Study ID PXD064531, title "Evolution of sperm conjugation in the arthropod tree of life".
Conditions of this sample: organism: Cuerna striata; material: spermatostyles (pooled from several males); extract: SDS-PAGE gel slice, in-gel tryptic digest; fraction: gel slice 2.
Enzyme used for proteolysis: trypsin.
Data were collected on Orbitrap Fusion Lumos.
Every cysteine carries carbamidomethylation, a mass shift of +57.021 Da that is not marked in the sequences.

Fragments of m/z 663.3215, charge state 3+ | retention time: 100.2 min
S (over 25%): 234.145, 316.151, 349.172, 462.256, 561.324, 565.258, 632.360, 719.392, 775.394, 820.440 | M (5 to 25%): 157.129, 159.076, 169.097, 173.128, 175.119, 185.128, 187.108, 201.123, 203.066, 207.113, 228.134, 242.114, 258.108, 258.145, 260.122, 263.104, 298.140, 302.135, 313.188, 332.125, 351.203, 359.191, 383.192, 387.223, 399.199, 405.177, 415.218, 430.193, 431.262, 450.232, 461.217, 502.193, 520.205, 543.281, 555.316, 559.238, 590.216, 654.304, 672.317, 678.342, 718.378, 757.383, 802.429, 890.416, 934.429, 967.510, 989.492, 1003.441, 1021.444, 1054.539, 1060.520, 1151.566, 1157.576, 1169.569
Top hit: ISDVQEFDSFTSAVIDSK, probability 99%
Modified residues: none; Precursor mass error: +0.2 ppm; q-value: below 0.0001; Precursor neutral mass: 1986.943 Da
Fragment ions: {"int. SA": 159.08, "a2": 173.13, "b2": 201.12, "int. SD": 203.07, "int. VQ": 228.13, "y2": 234.15, "int. TSA-18": 242.11, "int. QE": 258.11, "int. SAV": 258.15, "int. TSA": 260.12, "int. FD": 263.10, "b3-18": 298.14, "int. SDV": 302.14, "b3": 316.15, "y3": 349.17, "int. TSAV": 359.19, "a4": 387.22, "int. QEF": 405.18, "b4": 415.22, "int. SDVQ": 430.19, "y4": 462.26, "int. QEFD": 520.21, "b5": 543.28, "y5": 561.32, "y6": 632.36, "b6-18": 654.30, "b6": 672.32, "y7": 719.39, "y8-18": 802.43, "y8": 820.44, "y9": 967.51, "b9-18": 1003.44, "b9": 1021.44, "y10": 1054.54, "y11-18": 1151.57, "y11": 1169.57}
Probable second peptide in the scan: AIAELGIYPAVDPLDSTSR, charge 3, m/z 663.35; its peaks: y1 175.12, b2 185.13, y4 450.23, b6 555.32, y5 565.26, y6 678.34, y7 775.39, y8 890.42, y9 989.49, y10 1060.52, y11 1157.58